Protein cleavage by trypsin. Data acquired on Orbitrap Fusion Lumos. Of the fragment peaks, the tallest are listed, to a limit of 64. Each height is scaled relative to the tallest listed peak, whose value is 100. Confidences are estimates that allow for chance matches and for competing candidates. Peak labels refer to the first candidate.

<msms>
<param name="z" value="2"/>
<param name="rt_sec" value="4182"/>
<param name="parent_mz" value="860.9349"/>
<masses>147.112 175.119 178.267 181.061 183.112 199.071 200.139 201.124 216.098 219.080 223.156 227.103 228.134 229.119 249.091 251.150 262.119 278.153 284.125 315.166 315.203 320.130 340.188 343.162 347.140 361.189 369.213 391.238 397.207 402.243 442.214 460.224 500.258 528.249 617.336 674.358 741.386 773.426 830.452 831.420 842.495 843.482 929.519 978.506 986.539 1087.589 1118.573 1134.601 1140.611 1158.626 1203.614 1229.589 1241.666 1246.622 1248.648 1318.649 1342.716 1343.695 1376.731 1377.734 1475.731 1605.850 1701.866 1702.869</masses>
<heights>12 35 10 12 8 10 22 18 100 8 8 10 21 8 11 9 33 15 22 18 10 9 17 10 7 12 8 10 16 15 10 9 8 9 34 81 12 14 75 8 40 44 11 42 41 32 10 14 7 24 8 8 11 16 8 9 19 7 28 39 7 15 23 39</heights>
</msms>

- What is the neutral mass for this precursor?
  Computed: 1719.855 Da. Method: (m/z − 1.00728) × 2.

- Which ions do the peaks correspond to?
  b2 = 216.098 | y6 = 674.358 | y8 = 830.452 | y10 = 986.539 | y5 = 617.336 | y11 = 1087.589 | y12 = 1158.626 | GPE internal = 284.125 | y14-CH4SO = 1342.716 | b3 = 315.166 | PEL internal = 340.188 | y2 = 278.153 | y7 = 773.426 | y1 = 147.112 | y13-CH4SO = 1241.666 | y9 = 929.519 | y3 = 391.238 | b2-NH3 = 199.071 | TM[Oxidation]A internal = 320.130 | y12-H2O = 1140.611

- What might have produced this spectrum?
  SQVTM[Oxidation]ATGVGVGPELMK (prob. 99%)

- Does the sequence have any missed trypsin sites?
  No site was missed.

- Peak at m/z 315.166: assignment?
  m/z 315.166 represents b3, namely the first 3 residues (SQV), charge 1+.

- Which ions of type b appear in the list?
  b2 and b3.

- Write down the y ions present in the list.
  y1, y2, y3, y5, y6, y7, y8, y9, y10, y11 and y12.